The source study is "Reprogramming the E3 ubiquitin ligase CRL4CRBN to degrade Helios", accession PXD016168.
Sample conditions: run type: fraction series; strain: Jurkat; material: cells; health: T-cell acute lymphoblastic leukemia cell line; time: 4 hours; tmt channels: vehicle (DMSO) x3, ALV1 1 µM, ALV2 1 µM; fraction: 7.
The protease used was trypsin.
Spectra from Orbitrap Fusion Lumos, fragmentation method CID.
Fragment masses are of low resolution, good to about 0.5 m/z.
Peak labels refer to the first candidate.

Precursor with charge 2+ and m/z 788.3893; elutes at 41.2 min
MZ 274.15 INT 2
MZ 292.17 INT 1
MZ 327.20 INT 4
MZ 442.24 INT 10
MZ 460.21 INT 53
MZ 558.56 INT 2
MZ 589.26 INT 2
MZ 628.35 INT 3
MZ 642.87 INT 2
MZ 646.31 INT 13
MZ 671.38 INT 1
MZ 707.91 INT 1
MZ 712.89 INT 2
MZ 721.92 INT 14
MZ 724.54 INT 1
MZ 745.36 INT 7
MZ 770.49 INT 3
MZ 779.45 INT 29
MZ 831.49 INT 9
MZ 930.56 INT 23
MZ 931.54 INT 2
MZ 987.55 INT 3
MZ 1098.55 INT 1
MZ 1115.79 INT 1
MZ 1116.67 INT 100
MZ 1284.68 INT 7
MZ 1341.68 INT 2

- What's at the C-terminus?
  Aspartate, symbol D.

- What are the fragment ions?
  b9 at 1116.67, y5 at 460.21, parent-H2O(2+) at 779.45, b7 at 930.56, y7 at 646.31, y5-H2O at 442.24, b6 at 831.49, y8 at 745.36, b11 at 1284.68, b8 at 987.55, b3 at 558.56, y3-H2O at 274.15, y6 at 589.26, b12 at 1341.68, y3 at 292.17

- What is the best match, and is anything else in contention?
  [TMT6plex]-LSQSGEVGEPAGTD
Posterior probability: 99%

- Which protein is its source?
  Fermitin family homolog 3 (FERMT3, Q86UX7), residues 304 to 317.

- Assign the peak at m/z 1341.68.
  The identity of the m/z 1341.68 peak is b12: the first 12 residues (LSQSGEVGEPAG), charge 1+.

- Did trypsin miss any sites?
  No, none.